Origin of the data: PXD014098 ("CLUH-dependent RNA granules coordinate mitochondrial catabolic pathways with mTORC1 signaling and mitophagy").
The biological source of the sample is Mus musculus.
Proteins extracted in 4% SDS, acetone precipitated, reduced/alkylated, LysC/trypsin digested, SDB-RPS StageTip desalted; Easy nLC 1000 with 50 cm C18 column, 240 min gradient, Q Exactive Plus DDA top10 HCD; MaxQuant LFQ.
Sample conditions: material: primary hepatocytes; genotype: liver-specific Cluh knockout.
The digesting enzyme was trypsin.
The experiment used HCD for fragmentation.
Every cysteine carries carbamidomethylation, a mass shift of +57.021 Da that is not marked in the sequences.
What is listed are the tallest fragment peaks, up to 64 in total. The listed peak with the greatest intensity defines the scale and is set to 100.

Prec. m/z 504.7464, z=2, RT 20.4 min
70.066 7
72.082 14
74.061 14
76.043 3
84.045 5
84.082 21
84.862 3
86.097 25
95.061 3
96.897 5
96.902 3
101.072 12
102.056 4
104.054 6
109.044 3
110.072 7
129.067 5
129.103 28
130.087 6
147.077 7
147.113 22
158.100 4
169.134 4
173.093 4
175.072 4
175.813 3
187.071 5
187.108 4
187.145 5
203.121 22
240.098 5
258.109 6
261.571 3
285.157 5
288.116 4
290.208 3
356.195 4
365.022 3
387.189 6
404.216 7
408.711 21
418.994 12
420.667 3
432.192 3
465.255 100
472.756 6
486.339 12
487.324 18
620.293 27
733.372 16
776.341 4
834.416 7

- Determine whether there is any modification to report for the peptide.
  No.

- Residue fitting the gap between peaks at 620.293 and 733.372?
  The observed gap, 113.079, agrees with the residue mass of leucine or isoleucine (L/I), 113.084.

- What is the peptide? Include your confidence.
  #1 SSTLTDEGAK	0.99

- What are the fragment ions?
  147.113 -> y1, 404.216 -> y4, 620.293 -> y6, 733.372 -> y7, 834.416 -> y8, 175.072 -> b2, 129.103 -> y1-H2O, 130.087 -> y1-NH3, 387.189 -> y4-NH3, 408.711 -> y8-H2O 2+, 258.109 -> b3-H2O, 147.077 -> a2, 74.061 -> Imm-T, 84.045 -> Imm-E-H2O, 84.082 -> Imm-K-NH3, 86.097 -> Imm-L/I, 102.056 -> Imm-E